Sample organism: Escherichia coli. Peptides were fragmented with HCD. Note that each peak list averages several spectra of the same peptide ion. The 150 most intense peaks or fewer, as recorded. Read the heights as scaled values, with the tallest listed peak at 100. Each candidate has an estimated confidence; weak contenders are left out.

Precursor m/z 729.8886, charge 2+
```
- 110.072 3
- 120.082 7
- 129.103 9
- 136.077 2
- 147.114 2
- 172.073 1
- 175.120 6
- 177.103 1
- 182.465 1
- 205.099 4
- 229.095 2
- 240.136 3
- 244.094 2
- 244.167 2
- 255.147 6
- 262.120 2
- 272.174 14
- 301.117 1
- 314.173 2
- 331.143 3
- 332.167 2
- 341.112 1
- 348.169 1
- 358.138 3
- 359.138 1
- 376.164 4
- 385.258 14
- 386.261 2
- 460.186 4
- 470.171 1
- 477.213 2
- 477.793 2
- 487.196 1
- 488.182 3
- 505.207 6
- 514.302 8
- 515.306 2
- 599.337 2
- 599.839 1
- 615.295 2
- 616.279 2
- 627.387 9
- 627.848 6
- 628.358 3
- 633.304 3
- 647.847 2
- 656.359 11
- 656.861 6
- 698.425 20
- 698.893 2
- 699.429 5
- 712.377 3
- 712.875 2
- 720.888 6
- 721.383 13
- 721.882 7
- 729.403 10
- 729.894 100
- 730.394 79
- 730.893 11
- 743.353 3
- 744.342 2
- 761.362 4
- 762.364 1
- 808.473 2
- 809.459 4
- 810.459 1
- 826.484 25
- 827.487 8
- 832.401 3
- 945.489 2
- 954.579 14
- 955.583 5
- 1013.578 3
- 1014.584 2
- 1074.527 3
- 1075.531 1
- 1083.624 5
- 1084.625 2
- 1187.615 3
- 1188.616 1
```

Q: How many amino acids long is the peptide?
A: Peptide length = 13 residues.

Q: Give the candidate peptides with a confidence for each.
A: FGGNEKQALELPR
Confidence: 0.99

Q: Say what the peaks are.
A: 175.120 y1, 272.174 y2, 385.258 y3, 514.302 y4, 627.387 y5, 698.425 y6, 826.484 y7, 954.579 y8, 477.793 y8++, 1083.624 y9, 599.337 y10++, 627.848 y11++, 656.359 y12++, 205.099 b2, 262.120 b3, 376.164 b4, 505.207 b5, 633.304 b6, 761.362 b7, 832.401 b8, 945.489 b9, 1074.527 b10, 1187.615 b11, 255.147 y2-NH3, 808.473 y7-H2O, 809.459 y7-NH3, 647.847 y12-NH3++, 487.196 b5-H2O, 488.182 b5-NH3, 615.295 b6-H2O, 616.279 b6-NH3, 743.353 b7-H2O, 744.342 b7-NH3, 177.103 a2, 348.169 a4, 477.213 a5, 720.888 parent-H2O++, 721.383 parent-NH3++, 729.894 parent++, 172.073 GN internal, 229.095 GGN internal, 244.094 NE internal, 301.117 GNE internal, 314.173 ALE internal, 358.138 GGNE internal, 120.082 immonium F, 359.138 GGNE internal M+1, 386.261 y3 M+1, 515.306 y4 M+1, 599.839 y10++ M+1, 628.358 y11++ M+1, 656.861 y12++ M+1, 699.429 y6 M+1, 721.882 parent-NH3++ M+1, 730.394 parent++ M+1, 730.893 parent++ M+2, 762.364 b7 M+1, 810.459 y7-NH3 M+1, 827.487 y7 M+1, 955.583 y8 M+1, 1075.531 b10 M+1, 1084.625 y9 M+1, 1188.616 b11 M+1

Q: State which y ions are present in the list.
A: y1, y2, y3, y4, y5, y6, y7, y8, y9, y10, y11 and y12.

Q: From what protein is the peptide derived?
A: Trigger factor (tig, P0A850), residues 322 to 334.

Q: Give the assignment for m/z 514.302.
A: Ion: y4. m/z: 514.302. Corresponds to the last 4 residues (ELPR), charge 1+.